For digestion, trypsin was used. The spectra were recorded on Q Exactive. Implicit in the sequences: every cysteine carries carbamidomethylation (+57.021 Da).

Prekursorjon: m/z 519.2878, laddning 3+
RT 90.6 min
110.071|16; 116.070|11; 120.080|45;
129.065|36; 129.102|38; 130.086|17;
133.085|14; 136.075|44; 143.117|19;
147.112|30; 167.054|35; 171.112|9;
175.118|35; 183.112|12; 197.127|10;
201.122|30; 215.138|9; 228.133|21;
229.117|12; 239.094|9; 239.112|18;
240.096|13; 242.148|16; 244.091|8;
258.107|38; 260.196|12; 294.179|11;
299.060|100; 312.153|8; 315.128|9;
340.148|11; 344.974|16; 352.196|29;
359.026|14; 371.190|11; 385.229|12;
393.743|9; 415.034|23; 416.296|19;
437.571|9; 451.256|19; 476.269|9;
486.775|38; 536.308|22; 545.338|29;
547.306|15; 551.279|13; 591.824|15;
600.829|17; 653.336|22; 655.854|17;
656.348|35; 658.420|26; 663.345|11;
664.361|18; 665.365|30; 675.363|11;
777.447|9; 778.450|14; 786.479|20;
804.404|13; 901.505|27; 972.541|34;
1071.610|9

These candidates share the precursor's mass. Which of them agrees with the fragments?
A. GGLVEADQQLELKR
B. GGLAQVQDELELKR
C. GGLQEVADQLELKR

Answer C: GGLQEVADQLELKR.

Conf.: high, 99%
Peak assignments:
| m/z | ion |
|---|---|
| 486.775 | y8++ |
| 175.118 | y1+ |
| 656.348 | y11-NH3++ |
| 972.541 | y8+ |
| 545.338 | y4+ |
| 901.505 | y7+ |
| 658.420 | y5+ |
| 536.308 | y9++ |
| 228.133 | b3+ |
| 786.479 | y6+ |
| 451.256 | y7++ |
| 416.296 | y3+ |
| 600.829 | y10++ |
| 655.854 | y11-H2O++ |
| 591.824 | y10-H2O++ |
| 385.229 | y6-NH3++ |
| 393.743 | y6++ |
| 1071.610 | y9+ |
| 315.128 | internal ADQ |
Another precursor seems to contribute: GAEILADAFK (2+), giving b2+ 129.065, y1+ 147.112, b3+ 258.107, y2+ 294.179, b4+ 371.190, y5+ 551.279, y6+ 664.361, y7+ 777.447